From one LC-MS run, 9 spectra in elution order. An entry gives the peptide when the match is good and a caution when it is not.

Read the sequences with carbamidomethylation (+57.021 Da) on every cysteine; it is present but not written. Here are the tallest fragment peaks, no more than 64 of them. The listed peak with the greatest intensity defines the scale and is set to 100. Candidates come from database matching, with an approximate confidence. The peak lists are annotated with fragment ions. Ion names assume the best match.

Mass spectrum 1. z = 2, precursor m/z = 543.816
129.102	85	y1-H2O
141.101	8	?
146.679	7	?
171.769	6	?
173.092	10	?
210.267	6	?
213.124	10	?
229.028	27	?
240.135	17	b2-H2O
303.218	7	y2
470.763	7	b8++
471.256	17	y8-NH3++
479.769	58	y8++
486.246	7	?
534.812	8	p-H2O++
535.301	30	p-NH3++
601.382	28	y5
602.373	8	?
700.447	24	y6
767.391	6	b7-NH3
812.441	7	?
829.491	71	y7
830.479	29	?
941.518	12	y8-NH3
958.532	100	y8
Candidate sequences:
#1 KEEVNIARK [99%]

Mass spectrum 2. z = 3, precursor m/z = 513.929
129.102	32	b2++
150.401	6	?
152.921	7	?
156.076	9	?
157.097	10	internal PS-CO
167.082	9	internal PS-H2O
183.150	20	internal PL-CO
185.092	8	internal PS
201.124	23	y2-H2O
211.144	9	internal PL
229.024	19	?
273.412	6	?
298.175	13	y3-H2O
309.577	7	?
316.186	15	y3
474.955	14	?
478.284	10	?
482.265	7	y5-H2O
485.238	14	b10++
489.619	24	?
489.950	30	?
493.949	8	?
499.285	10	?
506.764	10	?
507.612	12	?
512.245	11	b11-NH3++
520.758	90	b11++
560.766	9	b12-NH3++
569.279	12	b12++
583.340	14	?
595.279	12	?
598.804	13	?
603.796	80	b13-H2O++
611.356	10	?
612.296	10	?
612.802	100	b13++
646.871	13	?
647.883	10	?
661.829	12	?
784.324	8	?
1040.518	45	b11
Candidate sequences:
#1 KKPGNNEGSGAPSPLS [90%]

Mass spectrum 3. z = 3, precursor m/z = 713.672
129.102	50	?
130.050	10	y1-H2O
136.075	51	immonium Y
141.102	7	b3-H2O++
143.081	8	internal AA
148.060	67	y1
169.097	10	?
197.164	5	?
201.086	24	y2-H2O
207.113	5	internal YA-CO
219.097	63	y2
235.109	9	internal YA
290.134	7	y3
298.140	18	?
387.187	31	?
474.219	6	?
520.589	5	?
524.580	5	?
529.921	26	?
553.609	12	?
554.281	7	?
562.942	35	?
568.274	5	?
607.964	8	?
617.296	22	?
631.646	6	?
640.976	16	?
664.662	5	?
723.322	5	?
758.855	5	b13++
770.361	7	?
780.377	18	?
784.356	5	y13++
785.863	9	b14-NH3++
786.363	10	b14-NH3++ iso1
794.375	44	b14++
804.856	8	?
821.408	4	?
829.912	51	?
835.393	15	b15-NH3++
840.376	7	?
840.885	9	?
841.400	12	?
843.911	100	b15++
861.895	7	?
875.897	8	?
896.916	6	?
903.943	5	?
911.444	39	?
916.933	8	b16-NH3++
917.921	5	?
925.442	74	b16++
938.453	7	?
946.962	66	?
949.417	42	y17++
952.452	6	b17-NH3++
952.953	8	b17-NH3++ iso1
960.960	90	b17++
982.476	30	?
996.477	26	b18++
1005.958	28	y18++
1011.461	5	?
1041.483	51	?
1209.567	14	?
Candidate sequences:
#1 KIGGSERCPRCSQAVYAAE [99%]
Likely interfering peptide: KESEPQAAAEPAEA, 2+, precursor 714.33. Ions: y4 = 387.19; b4 = 474.22; b7 = 770.36; b8 = 841.40; b10 = 1041.48; b12 = 1209.57

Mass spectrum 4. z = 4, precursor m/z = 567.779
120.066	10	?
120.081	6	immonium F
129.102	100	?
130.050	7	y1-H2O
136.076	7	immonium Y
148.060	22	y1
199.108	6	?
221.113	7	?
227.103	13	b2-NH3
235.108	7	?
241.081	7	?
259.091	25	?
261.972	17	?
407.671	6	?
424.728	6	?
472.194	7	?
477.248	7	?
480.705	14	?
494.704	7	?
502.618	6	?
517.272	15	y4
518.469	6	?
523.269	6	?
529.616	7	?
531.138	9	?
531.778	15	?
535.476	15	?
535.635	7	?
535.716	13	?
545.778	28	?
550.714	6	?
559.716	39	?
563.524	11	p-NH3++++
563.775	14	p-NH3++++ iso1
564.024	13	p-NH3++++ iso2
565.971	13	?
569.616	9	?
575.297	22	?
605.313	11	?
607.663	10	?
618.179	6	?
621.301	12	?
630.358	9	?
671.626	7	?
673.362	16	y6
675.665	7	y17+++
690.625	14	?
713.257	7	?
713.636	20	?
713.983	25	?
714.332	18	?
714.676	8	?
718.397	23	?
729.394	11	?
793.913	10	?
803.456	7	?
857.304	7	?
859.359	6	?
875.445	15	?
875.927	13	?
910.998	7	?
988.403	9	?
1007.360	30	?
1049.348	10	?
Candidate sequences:
#1 KDFQYVDRDGKDQGVNVRE [90%]

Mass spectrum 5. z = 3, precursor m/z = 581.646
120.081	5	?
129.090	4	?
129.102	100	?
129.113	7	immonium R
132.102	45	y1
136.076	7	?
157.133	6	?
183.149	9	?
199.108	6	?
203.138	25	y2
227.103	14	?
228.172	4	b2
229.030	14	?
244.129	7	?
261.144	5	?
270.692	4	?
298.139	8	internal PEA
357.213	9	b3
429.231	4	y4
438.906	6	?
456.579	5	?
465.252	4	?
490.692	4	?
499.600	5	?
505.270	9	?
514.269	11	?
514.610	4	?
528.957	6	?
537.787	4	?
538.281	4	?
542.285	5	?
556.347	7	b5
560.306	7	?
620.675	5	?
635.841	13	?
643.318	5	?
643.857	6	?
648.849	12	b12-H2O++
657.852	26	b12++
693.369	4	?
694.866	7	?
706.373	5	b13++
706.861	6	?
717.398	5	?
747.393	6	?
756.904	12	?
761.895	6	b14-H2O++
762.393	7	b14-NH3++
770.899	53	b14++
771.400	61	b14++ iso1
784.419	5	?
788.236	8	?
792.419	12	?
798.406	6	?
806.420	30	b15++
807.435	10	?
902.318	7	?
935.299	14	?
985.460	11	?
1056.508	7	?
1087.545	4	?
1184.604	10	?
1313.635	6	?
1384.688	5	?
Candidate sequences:
#1 KVEAKGDTDRLTPEAL [90%]

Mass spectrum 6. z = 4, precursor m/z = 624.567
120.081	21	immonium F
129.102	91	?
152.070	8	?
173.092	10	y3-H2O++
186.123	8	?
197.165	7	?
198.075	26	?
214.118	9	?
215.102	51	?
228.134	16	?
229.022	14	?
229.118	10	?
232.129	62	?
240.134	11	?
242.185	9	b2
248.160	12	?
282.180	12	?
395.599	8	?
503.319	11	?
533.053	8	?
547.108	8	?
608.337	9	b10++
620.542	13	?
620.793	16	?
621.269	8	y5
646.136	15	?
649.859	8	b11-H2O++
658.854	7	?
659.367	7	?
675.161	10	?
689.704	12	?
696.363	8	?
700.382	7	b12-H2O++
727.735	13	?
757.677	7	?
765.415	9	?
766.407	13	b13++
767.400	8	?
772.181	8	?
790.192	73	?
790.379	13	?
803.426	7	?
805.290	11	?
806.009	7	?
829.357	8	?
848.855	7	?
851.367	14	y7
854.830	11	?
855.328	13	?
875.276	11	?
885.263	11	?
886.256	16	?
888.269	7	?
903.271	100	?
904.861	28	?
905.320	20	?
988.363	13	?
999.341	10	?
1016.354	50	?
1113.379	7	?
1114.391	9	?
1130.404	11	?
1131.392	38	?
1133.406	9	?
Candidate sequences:
#1 KLLEDRIAEFTTNLTEEEEKS [90%]

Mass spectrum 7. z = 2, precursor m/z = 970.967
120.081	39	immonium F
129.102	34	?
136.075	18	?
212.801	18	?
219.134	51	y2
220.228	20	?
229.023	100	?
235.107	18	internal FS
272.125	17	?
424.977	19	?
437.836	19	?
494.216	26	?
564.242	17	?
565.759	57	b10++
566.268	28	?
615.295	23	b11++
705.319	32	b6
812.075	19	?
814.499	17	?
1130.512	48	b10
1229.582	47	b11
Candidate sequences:
#1 KLCSESPDNVVSTTGFSI [60%]

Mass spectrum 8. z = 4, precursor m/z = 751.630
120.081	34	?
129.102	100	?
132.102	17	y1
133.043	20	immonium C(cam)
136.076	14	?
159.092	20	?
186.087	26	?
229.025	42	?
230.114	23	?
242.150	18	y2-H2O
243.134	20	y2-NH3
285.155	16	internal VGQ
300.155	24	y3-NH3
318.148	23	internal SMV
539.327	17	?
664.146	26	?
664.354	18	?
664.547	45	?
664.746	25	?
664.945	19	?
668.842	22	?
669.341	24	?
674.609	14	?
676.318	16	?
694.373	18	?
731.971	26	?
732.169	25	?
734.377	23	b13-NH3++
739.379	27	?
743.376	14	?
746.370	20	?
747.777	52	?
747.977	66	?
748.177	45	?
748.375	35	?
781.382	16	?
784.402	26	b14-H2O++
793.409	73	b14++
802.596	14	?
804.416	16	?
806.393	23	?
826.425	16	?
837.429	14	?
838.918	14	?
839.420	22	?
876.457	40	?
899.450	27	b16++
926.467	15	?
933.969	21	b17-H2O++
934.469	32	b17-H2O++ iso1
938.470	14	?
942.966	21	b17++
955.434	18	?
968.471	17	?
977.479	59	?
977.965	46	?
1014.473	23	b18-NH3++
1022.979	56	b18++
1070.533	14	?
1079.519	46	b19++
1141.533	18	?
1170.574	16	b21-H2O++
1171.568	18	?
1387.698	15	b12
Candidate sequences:
#1 KIQHSITAQDHQPTPDSCIISMVVGQL [90%]

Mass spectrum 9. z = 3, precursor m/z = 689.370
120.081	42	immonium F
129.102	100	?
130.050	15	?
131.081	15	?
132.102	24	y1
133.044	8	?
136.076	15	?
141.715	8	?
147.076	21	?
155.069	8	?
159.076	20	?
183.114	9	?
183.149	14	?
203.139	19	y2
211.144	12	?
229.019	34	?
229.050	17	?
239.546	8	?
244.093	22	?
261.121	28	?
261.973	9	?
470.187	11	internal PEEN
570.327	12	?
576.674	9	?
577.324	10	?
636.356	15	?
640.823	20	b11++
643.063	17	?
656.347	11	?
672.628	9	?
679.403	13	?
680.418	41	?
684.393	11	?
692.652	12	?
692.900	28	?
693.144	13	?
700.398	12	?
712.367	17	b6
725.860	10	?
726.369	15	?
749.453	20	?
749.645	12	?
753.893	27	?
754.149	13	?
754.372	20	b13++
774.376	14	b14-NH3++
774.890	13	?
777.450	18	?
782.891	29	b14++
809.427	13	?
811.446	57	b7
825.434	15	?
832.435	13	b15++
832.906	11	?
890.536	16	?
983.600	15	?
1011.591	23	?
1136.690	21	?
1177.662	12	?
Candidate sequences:
#1 KFDHALVPEENINGVISAL [90%]

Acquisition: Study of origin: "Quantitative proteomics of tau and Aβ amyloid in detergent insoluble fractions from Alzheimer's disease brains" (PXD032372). The sample under study is from Homo sapiens. Sample conditions: material: frontal cortex; clinical group: Alzheimer's disease. Peptides were generated by digestion with Lys-N. Precursors were fragmented using HCD; instrument: Orbitrap Eclipse.